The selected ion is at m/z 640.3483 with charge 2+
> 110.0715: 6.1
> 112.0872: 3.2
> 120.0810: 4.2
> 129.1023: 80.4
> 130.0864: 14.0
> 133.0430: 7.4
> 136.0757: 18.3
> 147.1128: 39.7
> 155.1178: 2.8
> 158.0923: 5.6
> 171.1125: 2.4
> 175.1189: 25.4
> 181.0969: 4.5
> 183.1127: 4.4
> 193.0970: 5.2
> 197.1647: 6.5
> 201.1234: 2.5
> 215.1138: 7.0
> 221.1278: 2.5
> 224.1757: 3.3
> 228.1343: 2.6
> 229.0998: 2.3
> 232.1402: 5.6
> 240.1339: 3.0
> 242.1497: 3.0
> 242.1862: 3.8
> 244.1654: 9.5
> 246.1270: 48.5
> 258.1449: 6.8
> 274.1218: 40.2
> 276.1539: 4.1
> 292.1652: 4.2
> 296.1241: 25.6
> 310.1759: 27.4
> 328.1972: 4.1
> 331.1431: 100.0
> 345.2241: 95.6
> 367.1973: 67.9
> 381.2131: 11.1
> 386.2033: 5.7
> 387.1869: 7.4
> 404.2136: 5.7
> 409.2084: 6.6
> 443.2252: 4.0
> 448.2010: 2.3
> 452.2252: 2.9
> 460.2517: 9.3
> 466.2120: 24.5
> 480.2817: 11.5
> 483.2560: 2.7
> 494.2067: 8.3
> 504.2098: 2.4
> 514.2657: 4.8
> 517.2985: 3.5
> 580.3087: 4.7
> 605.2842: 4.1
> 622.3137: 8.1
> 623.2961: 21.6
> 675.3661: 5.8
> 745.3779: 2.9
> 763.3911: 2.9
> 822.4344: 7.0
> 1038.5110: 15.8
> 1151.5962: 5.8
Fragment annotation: [(147.1128, "y1 +K"), (276.1539, "y2 +E"), (404.2136, "y3 +Q"), (517.2985, "y4 +I"), (675.3661, "y6 +GT"), (822.4344, "y7 +F"), (1038.5110, "y9 +SE"), (1151.5962, "y10 +L"), (242.1862, "b2 +KL"), (763.3911, "b7"), (129.1023, "y1-H2O"), (130.0864, "y1-NH3"), (258.1449, "y2-H2O"), (386.2033, "y3-H2O"), (387.1869, "y3-NH3"), (224.1757, "b2-H2O"), (120.0810, "immonium F")]
Top candidate: KLSEFGTIQEK
Estimated confidence: 0.99
PTMs: none; Formula: C57H94N14O19; Monoisotopic mass: 1278.6820 Da; Share of listed intensity explained: 24%; Backbone bonds with an ion: 8 of 10; Precursor neutral mass: 1278.682 Da; Stretches of unproven order: S3-E4, G6-T7

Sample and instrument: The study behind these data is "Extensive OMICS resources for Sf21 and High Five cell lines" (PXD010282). The study's record names Spodoptera frugiperda and Trichoplusia ni. Experimental condition: strain: Sf21; material: cells; extract: tryptic peptides, high pH reversed-phase prefractionated; method: MaxQuant Andromeda peak list, HCD FTMS. The digesting enzyme was trypsin. The software merged each recognised isotope cluster into one peak at charge 1.